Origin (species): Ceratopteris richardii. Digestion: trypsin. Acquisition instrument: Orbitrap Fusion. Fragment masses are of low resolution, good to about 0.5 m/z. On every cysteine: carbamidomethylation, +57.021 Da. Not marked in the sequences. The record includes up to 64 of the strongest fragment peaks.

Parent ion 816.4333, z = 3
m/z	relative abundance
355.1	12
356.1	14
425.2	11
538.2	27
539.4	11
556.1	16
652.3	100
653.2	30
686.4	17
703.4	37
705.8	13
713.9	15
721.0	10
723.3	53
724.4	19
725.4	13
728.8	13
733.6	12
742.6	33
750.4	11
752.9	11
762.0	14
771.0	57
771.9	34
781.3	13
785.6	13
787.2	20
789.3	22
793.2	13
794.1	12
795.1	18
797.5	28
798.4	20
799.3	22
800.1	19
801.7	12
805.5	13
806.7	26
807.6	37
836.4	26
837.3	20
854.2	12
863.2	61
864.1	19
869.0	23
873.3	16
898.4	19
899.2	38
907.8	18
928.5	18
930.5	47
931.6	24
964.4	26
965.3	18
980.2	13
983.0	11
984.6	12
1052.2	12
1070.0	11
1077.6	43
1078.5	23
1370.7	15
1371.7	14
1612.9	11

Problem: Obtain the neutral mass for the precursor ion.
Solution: 2446.278 Da, the result of (m/z minus 1.00728) times 3.

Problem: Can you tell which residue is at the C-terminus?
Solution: K, that is, lysine.

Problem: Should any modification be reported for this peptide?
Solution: Yes (oxidation on M21).

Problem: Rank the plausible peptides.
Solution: {"SGLSQQTLLDVLDLGAIANPM(ox)FK": "confident"}

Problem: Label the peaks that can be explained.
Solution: {"538.2": "y4", "652.3": "y5", "653.2": "y5+i", "723.3": "y6", "724.4": "y6+i", "733.6": "b14-H2O^2", "742.6": "b14^2", "762.0": "b15-H2O^2", "771.0": "b15^2", "797.5": "b16-H2O^2 or b8-H2O", "806.7": "b16^2", "836.4": "y7", "854.2": "b17-H2O^2", "863.2": "b17^2", "898.4": "b18^2", "928.5": "b9", "964.4": "y9", "965.3": "y9+i", "1052.2": "y19^2", "1077.6": "y10", "1078.5": "y10+i", "1370.7": "b13", "1371.7": "b13+i"}

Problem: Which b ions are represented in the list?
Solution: b9, b13, b14, b15, b16, b17 and b18.

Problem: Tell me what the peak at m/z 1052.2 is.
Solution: The signal at m/z 1052.2 corresponds to y19^2, namely the last 19 residues (QQTLLDVLDLGAIANPMFK), charge 2+.

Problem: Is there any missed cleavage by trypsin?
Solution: None were missed.

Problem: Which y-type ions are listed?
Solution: y4, y5, y6, y7, y9, y10 and y19.